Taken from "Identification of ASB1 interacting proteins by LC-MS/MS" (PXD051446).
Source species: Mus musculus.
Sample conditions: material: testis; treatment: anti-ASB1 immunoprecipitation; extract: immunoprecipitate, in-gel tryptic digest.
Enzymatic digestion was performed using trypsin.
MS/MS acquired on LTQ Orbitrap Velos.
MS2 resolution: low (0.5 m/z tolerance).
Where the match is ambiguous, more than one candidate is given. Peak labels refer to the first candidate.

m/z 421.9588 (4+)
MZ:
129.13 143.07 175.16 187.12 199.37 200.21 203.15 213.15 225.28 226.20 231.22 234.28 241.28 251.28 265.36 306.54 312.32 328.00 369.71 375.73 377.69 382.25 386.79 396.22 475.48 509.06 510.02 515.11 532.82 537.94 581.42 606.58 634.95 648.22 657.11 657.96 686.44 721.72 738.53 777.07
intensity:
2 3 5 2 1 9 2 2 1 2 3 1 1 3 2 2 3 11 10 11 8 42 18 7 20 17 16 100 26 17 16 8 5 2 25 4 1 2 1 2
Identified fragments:
  143.07 b2
  175.16 y1
  200.21 y3^2
  226.20 b3-H2O
  312.32 y2
  328.00 y8^3
  369.71 y6^2
  382.25 y3-NH3
  515.11 y13^3
  606.58 y10^2
  634.95 b12-H2O^2
  657.11 y11^2
Likeliest peptide: AATETTEDKPLESHR
Estimated probability: 0.99
Calculated monoisotopic mass: 1683.8064 Da | Share of listed intensity explained: 54% | Source protein: Uncharacterized protein C10orf62 homolog (Q80Y39) | Position in protein: 11-25 | Organism: Mus musculus